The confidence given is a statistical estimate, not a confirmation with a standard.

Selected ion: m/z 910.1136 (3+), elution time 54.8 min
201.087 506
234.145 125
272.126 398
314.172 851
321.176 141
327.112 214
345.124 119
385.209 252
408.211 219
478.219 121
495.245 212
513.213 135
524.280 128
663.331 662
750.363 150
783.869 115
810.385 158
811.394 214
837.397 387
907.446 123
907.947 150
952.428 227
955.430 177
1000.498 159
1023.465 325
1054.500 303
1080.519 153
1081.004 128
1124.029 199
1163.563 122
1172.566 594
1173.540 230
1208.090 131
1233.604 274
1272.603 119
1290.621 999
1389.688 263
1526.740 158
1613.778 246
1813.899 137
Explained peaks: 201.087 (internal-AE); 234.145 (y2); 272.126 (internal-AEA); 314.172 (b3); 321.176 (y3); 327.112 (internal-PSC[Carbamidomethyl]-H2O); 345.124 (internal-PSC[Carbamidomethyl]); 385.209 (b4); 408.211 (y4); 478.219 (y5-NH3); 495.245 (y5); 663.331 (y7); 750.363 (y8); 837.397 (y9); 907.446 (y19^2+); 907.947 (y19^2+ isotope); 952.428 (y10); 1000.498 (y21^2+); 1023.465 (y11); 1080.519 (y22^2+); 1124.029 (y23^2+); 1163.563 (y24-H2O^2+); 1172.566 (y24^2+); 1208.090 (y25^2+); 1233.604 (y13); 1272.603 (y26^2+); 1290.621 (y14); 1389.688 (y15); 1526.740 (y16); 1613.778 (y17); 1813.899 (y19)
Best match: LAEAPSC[Carbamidomethyl]SVSISHVGPIADSSPASSSSK
Estimated confidence: 99%
Modified residues: carbamidomethylation on C7
Precursor error: +6.2 ppm
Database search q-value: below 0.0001
Taxon: Felis catus

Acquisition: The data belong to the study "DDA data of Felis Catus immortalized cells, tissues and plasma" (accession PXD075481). The sample under study is from Felis catus. Conditions of this sample: material: brain tissue; health: healthy. Digestion enzyme: trypsin. Measured on Q Exactive HF (HCD).